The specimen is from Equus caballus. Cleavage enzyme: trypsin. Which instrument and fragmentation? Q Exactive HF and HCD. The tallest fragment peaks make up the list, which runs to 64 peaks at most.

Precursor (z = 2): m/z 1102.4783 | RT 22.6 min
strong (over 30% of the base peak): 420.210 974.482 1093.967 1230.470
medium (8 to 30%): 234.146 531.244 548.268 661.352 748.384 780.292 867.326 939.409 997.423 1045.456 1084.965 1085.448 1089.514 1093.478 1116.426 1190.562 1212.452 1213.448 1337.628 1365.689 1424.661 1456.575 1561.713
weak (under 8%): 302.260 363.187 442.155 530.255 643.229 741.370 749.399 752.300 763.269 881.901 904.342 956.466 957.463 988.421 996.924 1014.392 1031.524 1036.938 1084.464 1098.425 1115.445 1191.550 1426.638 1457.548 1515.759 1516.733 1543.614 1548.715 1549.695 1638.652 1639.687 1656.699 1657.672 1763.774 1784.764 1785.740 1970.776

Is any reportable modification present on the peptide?
No, nothing to report.

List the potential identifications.
NPDDSNHSFTDPESLQGESK
Probability: 0.99
Not ruled out: none close

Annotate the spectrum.
ion	m/z
y2	234.146
y3	363.187
y4	420.210
b4	442.155
y5-H2O	530.255
y5-NH3	531.244
y5	548.268
b6	643.229
y6	661.352
y7	748.384
a7	752.300
b7-NH3	763.269
b7	780.292
b8	867.326
y16 2+	881.901
y17 2+	939.409
y9-H2O	956.466
y9-NH3	957.463
y9	974.482
y18-NH3 2+	988.421
y18 2+	996.924
y18 2+ iso1	997.423
b9	1014.392
y19-NH3 2+	1036.938
y19 2+	1045.456
y10	1089.514
precursor-H2O 2+	1093.478
precursor-NH3 2+	1093.967
b10-NH3	1098.425
b10	1115.445
y11	1190.562
b11-H2O	1212.452
b11-NH3	1213.448
b11	1230.470
y12	1337.628
y13	1424.661
b13	1456.575
b14	1543.614
y14	1561.713
b15-H2O	1638.652
b15	1656.699
b16	1784.764
b18	1970.776

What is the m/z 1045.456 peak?
The peak at m/z 1045.456 is the ion y19 2+, which here means the last 19 residues (PDDSNHSFTDPESLQGESK), charge 2+.